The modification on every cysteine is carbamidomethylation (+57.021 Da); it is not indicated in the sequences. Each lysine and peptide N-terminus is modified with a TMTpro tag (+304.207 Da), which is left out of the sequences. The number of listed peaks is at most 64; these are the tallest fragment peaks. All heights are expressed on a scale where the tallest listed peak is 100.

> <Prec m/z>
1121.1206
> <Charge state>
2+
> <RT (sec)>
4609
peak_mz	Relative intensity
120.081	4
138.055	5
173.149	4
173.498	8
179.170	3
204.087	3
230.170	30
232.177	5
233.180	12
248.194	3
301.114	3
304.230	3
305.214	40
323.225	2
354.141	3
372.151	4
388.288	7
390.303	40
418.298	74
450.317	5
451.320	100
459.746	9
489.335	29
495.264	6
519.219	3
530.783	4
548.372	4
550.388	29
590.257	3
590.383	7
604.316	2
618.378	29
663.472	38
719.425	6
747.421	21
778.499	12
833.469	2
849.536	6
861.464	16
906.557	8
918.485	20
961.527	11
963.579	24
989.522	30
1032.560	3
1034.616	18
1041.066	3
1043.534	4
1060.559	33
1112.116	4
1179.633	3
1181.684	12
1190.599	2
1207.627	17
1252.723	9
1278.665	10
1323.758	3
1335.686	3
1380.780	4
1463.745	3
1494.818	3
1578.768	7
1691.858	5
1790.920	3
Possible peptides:
- IAEENGAAFAGGADLVK | 99%
Mods: only the fixed ones
Monoisotopic mass: 2240.2298 Da
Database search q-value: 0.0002
Protein match: Large ribosomal subunit protein uL1m (Mrpl1, D3ZFE9)
Residues: 198-214
Measured neutral mass: 2240.227 Da
Order not fixed by the main ion series: none
Fragment assignments: 451.32 = y_1 | 418.30 = b_1 | 390.30 = a_1 | 305.21 = intact tag | 663.47 = y_3 | 1060.56 = b_8 | 989.52 = b_7 | 489.34 = b_2 | 550.39 = y_2 | 618.38 = b_3 | 963.58 = y_7 | 747.42 = b_4 | 918.49 = b_6 | 1034.62 = y_8 | 1207.63 = b_9 | 861.46 = b_5 | 778.50 = y_4 | 1181.68 = y_9 | 961.53 = a_7 | 1278.67 = b_10 | 1252.72 = y_10 | 906.56 = y_6 | 590.38 = a_3 | 1578.77 = b_14 | 849.54 = y_5 | 719.43 = a_4 | 1691.86 = b_15 | 1380.78 = y_12 | 120.08 = immonium F | 372.15 = internal ENGA | 1043.53 = b_8-NH3 | 1112.12 = parent-H2O^2 | 1179.63 = a_9 | 301.11 = internal ENG | 1323.76 = y_11 | 1335.69 = b_11 | 1790.92 = b_16 | 1463.75 = b_13 | 1494.82 = y_13 | 1032.56 = a_8 | 833.47 = a_5 | 1190.60 = b_9-NH3

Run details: Organism: Rattus norvegicus. Digestion protease: trypsin. The measurements used Orbitrap Fusion as the mass spectrometer and HCD for fragmentation.